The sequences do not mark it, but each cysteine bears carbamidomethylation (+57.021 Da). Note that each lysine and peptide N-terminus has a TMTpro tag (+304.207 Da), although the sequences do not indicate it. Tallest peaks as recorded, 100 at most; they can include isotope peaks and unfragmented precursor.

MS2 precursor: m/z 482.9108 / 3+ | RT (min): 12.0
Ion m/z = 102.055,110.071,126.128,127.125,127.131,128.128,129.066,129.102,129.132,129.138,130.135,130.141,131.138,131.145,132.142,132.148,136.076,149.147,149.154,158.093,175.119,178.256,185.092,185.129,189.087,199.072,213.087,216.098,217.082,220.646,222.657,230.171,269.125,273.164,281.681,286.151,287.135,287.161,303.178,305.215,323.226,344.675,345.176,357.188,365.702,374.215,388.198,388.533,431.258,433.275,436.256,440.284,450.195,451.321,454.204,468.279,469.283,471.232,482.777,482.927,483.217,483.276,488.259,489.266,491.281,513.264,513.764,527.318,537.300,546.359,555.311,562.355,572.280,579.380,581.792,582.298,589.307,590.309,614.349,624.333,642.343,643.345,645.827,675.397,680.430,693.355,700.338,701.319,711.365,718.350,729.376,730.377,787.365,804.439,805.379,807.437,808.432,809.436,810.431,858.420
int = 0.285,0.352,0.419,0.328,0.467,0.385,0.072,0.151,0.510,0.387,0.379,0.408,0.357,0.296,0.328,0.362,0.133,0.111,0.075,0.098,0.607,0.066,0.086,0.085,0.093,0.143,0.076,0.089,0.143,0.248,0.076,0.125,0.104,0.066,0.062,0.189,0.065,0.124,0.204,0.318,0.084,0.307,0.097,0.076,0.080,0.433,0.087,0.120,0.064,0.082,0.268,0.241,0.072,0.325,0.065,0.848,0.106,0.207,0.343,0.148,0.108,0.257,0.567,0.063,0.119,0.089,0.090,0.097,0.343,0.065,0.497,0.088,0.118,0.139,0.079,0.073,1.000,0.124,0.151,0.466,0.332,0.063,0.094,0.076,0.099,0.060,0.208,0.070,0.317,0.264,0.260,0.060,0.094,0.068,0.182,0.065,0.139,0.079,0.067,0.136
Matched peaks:
y1	175.119
y2	303.178
y3	374.215
y4	488.259
y5	589.307
y6	718.350
y7	805.379
b1	468.279
b2	555.311
b3	642.343
b4	729.376
b5	858.420
y1-NH3	158.093
y2-NH3	286.151
y3-NH3	357.188
y4-NH3	471.232
y5-NH3	572.280
y6-H2O	700.338
y6-NH3	701.319
y7-H2O	787.365
b2-H2O	537.300
b3-H2O	624.333
b4-H2O	711.365
a1	440.284
a2	527.318
a3	614.349
int. SE-CO	189.087
int. SE-H2O	199.072
int. TN	216.098
int. SE	217.082
int. TNA-H2O	269.125
int. TNA	287.135
Imm-E	102.055
Imm-Y	136.076
cleaved tag	305.215
tag reporter	126.128
tag reporter	127.125
tag reporter	127.131
tag reporter	128.128
tag reporter	129.132
tag reporter	129.138
tag reporter	130.135
tag reporter	130.141
tag reporter	131.138
tag reporter	131.145
tag reporter	132.142
tag reporter	132.148
b1 iso1	469.283
y4 iso1	489.266
y5 iso1	590.309
b3 iso1	643.345
b4 iso1	730.377
Interpretation: YSSSETNAQR (prob. 99%)
PTMs: only the fixed ones
Chemical formula: C53[13C]7H96N16[15N]2O23
Monoisotopic mass: 1445.7071 Da
Precursor error: +2.4 ppm
Share of listed intensity explained: 71%
Bonds covered: 9 of 9
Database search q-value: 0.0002
Protein: Carnitine O-palmitoyltransferase 1, muscle isoform (Cpt1b, Q924X2)
Stretches of unproven order: none

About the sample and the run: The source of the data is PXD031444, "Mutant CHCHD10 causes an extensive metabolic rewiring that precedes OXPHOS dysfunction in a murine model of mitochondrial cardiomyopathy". The sample was sourced from Mus musculus. Recorded for this sample: material: heart. Protease used: trypsin. Instrument: Orbitrap Fusion Lumos, HCD.